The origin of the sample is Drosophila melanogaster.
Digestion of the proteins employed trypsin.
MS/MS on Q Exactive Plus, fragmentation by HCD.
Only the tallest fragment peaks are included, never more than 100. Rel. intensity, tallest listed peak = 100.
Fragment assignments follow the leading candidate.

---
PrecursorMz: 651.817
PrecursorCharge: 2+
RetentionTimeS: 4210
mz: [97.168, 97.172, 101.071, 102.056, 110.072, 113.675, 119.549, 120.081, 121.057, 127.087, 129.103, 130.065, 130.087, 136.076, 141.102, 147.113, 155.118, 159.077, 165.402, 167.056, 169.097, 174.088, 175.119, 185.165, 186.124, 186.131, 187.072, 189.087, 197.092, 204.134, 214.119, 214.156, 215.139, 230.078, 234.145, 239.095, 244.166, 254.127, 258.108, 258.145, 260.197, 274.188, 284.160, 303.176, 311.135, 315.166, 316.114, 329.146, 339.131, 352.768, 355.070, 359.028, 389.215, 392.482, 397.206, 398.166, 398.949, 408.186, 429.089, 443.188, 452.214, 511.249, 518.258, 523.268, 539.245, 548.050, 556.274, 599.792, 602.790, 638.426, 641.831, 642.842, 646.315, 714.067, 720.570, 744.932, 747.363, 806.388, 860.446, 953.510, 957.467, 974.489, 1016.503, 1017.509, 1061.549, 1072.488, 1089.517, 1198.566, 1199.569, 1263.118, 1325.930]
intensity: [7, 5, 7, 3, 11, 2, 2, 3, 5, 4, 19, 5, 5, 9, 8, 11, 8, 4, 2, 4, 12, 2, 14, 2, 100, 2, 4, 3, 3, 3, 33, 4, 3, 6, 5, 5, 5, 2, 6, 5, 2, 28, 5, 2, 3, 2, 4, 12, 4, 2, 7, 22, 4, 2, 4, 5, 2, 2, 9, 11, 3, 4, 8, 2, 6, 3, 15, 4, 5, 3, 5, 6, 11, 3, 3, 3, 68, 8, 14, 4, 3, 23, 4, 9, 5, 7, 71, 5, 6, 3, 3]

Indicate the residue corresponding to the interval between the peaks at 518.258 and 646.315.
Between the peaks lies a gap of 128.057, matching glutamine (Q), for which the residue mass is 128.059.

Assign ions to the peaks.
175.119	y1 +R
274.188	y2 +V
389.215	y3 +D
518.258	y4 +E
646.315	y5 +Q
747.363	y6 +T
860.446	y7 +I
974.489	y8 +N
1089.517	y9 +D
214.119	b2 +NV
329.146	b3 +D
443.188	b4 +N
556.274	b5 +I
957.467	y8-NH3
1072.488	y9-NH3
197.092	b2-NH3
311.135	b3-H2O
539.245	b5-NH3
186.124	a2
215.139	internal-IT
230.078	internal-DN
258.108	internal-QE
101.071	imm(Q)
102.056	imm(E)

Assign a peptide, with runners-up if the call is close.
NVDNITQEDVR, 99%

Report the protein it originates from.
Rho GTPase-activating protein 190 (RhoGAPp190, Q9VX32), residues 505 to 515.

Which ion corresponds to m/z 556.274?
m/z 556.274 is identified as b5, representing the first 5 residues (NVDNI), charge 1+.

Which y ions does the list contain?
y1, y2, y3, y4, y5, y6, y7, y8 and y9.

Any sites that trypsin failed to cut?
No missed sites.